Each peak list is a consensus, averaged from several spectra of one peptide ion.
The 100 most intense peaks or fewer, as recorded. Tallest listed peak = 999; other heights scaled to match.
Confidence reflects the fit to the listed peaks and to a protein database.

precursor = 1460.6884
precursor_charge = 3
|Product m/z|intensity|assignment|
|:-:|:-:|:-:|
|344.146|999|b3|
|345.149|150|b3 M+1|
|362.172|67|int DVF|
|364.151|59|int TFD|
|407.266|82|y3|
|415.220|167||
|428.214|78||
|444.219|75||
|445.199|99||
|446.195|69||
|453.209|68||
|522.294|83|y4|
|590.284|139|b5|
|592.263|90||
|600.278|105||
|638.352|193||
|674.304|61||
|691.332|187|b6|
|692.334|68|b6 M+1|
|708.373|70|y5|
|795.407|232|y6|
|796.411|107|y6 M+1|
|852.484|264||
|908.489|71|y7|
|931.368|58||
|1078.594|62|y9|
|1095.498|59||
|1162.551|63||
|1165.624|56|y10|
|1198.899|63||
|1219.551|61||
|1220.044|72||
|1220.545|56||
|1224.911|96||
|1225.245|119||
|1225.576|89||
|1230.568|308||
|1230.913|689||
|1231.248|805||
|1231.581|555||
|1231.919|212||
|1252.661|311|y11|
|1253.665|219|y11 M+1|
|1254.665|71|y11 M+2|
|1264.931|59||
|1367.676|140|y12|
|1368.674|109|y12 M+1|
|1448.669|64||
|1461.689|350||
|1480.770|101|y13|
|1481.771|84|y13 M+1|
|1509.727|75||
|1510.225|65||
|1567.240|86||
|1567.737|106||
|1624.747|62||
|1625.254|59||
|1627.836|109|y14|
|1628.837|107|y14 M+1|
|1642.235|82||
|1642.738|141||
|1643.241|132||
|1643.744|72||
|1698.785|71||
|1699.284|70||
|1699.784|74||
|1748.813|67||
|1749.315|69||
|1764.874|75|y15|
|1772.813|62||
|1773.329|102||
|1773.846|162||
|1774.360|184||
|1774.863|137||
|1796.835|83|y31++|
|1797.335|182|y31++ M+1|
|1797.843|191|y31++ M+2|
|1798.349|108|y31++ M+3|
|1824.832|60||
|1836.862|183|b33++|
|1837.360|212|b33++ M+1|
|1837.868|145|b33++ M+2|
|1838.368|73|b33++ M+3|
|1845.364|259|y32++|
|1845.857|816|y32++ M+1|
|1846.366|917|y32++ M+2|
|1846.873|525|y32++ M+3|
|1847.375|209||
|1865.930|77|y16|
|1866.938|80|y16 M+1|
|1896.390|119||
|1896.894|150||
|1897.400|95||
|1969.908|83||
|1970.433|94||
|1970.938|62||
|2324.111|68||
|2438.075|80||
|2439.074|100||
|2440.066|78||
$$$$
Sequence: DLDVFTPPTFDDEEVAEHTNLETHFIDSSGLISWDLFK, probability 90%
Modifications: none | Explained intensity: 48% | Backbone bonds with an ion: 17 of 37 | Protein match: Ribosomal protein S12 methylthiotransferase accessory factor YcaO (ycaO, P75838) | Protein's organism: Escherichia coli

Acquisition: Source organism: Escherichia coli. The technique used to fragment the peptides was HCD.